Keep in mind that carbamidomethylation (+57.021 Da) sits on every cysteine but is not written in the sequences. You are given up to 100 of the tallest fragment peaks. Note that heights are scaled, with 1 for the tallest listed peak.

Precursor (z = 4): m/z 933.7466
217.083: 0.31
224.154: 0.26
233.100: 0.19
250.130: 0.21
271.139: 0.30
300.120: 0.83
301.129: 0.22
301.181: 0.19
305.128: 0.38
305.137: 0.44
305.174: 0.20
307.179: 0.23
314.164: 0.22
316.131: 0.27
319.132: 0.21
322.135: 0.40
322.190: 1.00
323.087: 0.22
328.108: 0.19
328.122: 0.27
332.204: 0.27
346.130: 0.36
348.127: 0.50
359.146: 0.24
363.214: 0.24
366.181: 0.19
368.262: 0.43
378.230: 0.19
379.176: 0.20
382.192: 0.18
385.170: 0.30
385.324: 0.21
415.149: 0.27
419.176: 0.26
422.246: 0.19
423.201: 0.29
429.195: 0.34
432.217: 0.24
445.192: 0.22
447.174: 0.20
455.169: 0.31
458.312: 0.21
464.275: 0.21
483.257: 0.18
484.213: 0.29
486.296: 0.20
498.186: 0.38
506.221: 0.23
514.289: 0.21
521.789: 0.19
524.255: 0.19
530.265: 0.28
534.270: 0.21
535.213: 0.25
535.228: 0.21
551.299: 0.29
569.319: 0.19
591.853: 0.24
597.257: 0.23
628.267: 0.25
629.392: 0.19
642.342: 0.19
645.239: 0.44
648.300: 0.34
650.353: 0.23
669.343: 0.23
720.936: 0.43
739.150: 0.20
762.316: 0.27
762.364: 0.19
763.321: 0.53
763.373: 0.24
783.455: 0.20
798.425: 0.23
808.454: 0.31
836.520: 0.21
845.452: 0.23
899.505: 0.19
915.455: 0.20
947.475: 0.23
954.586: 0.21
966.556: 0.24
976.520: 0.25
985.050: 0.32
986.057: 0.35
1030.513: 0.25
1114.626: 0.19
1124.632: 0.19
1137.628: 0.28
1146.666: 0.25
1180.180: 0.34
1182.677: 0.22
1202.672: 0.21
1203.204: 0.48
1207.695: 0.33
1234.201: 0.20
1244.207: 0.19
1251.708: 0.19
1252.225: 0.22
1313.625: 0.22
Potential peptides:
  GYTFVSETDTEVIAHLVNWELKQGGTLREAVLR	0.60
Neutral mass: 3730.957 Da
Ion assignments: b3 = 322.135; y4 = 458.312; y13 2+ = 720.936; y17-NH3 2+ = 976.520; y17 2+ = 985.050; y30 3+ = 1137.628; y11-NH3 = 1182.677; y22 2+ = 1251.708

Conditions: The peptides come from proteins digested with trypsin.